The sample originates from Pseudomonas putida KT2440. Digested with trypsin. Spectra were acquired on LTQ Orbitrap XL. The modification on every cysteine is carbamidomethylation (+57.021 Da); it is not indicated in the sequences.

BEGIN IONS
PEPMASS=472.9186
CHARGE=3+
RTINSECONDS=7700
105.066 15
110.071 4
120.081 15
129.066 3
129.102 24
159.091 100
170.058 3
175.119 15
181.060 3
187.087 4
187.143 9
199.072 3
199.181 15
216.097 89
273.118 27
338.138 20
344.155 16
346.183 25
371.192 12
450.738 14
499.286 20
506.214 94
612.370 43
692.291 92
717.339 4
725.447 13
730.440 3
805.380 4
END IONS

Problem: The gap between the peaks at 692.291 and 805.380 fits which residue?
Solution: It works out to 113.089, which fits leucine or isoleucine (L/I) (residue mass 113.084).

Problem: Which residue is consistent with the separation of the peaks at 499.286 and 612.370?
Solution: The match is leucine or isoleucine (L/I): gap 113.084, residue mass 113.084.

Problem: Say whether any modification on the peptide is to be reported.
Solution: None to report.

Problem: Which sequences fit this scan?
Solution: IKADALLWCNGR
How sure: 0.99

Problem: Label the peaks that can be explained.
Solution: 175.119 = y1, 346.183 = y3, 506.214 = y4, 692.291 = y5, 805.380 = y6, 499.286 = b5, 612.370 = b6, 725.447 = b7, 338.138 = y5-NH3++, 371.192 = internal ADAL, 159.091 = imm W

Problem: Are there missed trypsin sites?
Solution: Yes, 1; the enzyme did not cut after K2.